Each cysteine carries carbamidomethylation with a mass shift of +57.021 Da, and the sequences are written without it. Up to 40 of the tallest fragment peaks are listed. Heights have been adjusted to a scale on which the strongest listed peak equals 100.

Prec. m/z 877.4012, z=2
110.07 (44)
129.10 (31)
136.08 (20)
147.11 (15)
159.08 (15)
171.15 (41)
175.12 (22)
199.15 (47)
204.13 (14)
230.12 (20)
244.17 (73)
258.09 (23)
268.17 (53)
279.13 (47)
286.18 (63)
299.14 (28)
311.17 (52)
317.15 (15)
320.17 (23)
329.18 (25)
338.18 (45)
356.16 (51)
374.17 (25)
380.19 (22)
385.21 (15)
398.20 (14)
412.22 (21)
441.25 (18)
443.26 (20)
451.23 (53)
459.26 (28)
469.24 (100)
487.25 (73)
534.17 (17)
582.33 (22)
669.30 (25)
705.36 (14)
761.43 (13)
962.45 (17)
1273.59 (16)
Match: VVSMPCM[Oxidation]EVFDAQPK (0.99)
Modified residues: oxidation on M7; Monoisotopic mass: 1752.7885 Da; Precursor mass error: -0.4 ppm; Matched intensity: 32%; Bond coverage: 7 of 14; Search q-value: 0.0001; Organism: Neurospora crassa; Measured neutral mass: 1752.788 Da
Interpreted peaks:
- y1, 147.11
- y2, 244.17
- y4, 443.26
- y6, 705.36
- y11^2, 669.30
- b2, 199.15
- b3, 286.18
- y1-H2O, 129.10
- y11-CH4SO, 1273.59
- b3-H2O, 268.17
- a2, 171.15
- int. PCM[Oxidation]E, 534.17

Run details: This sample is of Neurospora crassa origin. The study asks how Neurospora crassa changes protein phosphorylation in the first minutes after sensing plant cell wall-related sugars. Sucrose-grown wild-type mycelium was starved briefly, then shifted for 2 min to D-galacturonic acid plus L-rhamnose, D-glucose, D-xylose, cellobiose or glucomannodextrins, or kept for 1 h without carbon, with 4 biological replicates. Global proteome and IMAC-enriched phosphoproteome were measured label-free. Sample details: strain: FGSC 2489; genotype: wild type; medium: Vogel's salts, pre-grown on 2% sucrose; treatment: D-xylose; dose: 2 mM; time: 2 minute. The digestion used trypsin. Measurements were performed with Q Exactive as the instrument.